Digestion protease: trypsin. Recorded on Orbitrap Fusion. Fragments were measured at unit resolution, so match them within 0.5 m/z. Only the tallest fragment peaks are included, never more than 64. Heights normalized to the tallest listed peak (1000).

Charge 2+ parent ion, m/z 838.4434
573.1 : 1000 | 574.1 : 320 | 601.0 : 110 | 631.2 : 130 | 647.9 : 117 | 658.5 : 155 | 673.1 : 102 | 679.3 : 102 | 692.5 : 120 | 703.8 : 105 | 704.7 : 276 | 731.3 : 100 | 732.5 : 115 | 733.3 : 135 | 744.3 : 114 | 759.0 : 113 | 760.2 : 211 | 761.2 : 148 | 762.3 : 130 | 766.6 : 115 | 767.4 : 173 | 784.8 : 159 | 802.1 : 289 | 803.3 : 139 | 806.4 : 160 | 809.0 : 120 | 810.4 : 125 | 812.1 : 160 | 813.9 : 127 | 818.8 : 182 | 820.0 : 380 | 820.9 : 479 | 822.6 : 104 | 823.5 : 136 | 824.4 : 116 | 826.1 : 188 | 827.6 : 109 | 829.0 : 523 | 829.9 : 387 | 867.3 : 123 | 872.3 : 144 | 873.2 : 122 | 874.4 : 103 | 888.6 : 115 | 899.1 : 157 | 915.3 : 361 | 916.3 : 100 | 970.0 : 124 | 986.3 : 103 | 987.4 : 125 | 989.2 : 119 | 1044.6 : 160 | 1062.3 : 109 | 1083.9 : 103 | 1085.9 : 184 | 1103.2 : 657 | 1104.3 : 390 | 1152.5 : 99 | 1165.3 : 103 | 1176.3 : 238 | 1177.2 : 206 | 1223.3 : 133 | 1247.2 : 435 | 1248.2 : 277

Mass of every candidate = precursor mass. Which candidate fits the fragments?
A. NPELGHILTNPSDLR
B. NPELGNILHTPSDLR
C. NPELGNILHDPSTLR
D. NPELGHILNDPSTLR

D

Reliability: 0.95
Peak labels:
573.1: y5
574.1: y5 M+1
631.2: b6-17
802.1: y7
829.0: prec-18^2
915.3: y8
916.3: y8 M+1
1103.2: b10
1104.3: b10 M+1
1165.3: y10